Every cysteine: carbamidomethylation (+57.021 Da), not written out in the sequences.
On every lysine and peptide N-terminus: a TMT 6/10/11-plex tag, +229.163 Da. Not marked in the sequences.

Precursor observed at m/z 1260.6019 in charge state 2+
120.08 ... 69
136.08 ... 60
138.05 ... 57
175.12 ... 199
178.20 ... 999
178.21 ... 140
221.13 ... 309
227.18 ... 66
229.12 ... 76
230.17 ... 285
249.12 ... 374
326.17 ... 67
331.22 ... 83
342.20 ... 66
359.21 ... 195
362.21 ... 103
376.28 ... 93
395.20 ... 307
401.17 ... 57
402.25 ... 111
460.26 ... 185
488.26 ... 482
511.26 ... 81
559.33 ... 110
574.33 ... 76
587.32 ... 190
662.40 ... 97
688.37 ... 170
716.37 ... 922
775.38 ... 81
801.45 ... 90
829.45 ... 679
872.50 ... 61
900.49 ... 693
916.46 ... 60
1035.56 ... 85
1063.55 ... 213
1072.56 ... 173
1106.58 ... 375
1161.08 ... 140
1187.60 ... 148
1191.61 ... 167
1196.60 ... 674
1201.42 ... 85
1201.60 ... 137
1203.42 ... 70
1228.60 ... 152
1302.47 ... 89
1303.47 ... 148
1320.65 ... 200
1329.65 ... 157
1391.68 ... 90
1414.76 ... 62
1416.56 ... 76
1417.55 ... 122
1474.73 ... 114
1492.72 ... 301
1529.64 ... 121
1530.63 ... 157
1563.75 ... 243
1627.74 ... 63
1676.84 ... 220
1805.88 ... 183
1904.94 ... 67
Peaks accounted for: 175.12 -> y1 | 402.25 -> y3 | 574.33 -> y5 | 359.21 -> b1 | 488.26 -> b2 | 587.32 -> b3 | 716.37 -> b4 | 829.45 -> b5 | 900.49 -> b6 | 1063.55 -> b7 | 1191.61 -> b8 | 1320.65 -> b9 | 1391.68 -> b10 | 1474.73 -> b11-CH4SO | 331.22 -> a1 | 460.26 -> a2 | 559.33 -> a3 | 688.37 -> a4 | 801.45 -> a5 | 872.50 -> a6 | 1035.56 -> a7 | 1228.60 -> p-CH4SO^2+ | 342.20 -> int VEL | 120.08 -> imm(F) | 136.08 -> imm(Y) | 230.17 -> tag ion
Matches:
1. EEVELAYQEAM(ox)FNM(ox)ATLNR (almost certain)
Precursor mass error: +0.7 ppm | Explained intensity: 46% | Source protein: Selenide, water dikinase 2 (Sephs2, P97364) | Residues: 285-303 | Order taken from the database: M11-M14, A15-T16, L17-N18

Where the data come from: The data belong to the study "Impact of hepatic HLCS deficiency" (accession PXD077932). Origin (species): Mus musculus. Recorded for this sample: run type: fraction series; material: liver; genotype: Hlcs floxed; time: 24 h fasted; tmt mix: eGFP-injected control and iCre-injected Hlcs liver knockout; fraction: 23. The sample was digested using trypsin. Acquired on Orbitrap Fusion Lumos with HCD.